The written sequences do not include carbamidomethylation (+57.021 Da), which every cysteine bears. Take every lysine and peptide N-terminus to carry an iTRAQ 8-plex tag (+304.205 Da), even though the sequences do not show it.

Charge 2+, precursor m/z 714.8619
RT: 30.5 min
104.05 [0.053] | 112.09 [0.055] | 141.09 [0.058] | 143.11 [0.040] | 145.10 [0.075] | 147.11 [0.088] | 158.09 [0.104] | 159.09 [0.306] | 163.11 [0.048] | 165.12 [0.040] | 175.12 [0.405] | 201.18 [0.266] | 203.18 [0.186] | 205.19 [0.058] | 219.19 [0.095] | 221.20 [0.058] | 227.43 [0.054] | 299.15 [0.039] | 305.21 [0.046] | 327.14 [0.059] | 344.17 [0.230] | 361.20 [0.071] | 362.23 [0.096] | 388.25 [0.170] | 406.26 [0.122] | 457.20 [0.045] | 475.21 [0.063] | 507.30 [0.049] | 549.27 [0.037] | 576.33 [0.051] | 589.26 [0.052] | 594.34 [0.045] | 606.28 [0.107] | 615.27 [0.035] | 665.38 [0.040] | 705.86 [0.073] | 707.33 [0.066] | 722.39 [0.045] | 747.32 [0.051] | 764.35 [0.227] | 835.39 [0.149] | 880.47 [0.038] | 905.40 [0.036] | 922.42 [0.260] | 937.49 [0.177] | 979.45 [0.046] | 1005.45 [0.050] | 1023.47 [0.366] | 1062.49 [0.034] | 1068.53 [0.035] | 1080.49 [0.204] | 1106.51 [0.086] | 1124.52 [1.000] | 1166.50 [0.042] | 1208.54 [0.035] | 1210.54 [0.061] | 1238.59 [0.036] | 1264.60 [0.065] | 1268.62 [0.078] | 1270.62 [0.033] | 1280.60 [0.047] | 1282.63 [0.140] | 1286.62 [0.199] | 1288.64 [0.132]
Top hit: TTSAGTGGMWR (0.99)
PTMs: only the fixed ones
Monoisotopic mass: 1427.7134 Da
Error: -2.9 ppm
Bond coverage: 10 of 10
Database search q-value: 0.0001
Protein's organism: Capra hircus
Annotation:
* 104.05 = M immonium
* 112.09 = R-NH3 immonium
* 158.09 = y1-NH3
* 159.09 = W immonium
* 175.12 = y1
* 344.17 = y2-NH3
* 361.20 = y2
* 406.26 = b1
* 475.21 = y3-NH3
* 507.30 = b2
* 549.27 = y4
* 576.33 = b3-H2O
* 589.26 = y5-NH3
* 594.34 = b3
* 606.28 = y5
* 665.38 = b4
* 705.86 = p-H2O++
* 707.33 = y6
* 722.39 = b5
* 747.32 = y7-NH3
* 764.35 = y7
* 835.39 = y8
* 880.47 = b7
* 905.40 = y9-NH3
* 922.42 = y9
* 937.49 = b8
* 1005.45 = y10-H2O
* 1023.47 = y10
* 1068.53 = b9

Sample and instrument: The sample under study is from Capra hircus. Sample conditions: strain: Anhui white goat; material: ovary; itraq mix: prepubertal and pubertal ovaries. For digestion, trypsin was used. The mass spectrometer used for acquisition was Q Exactive HF.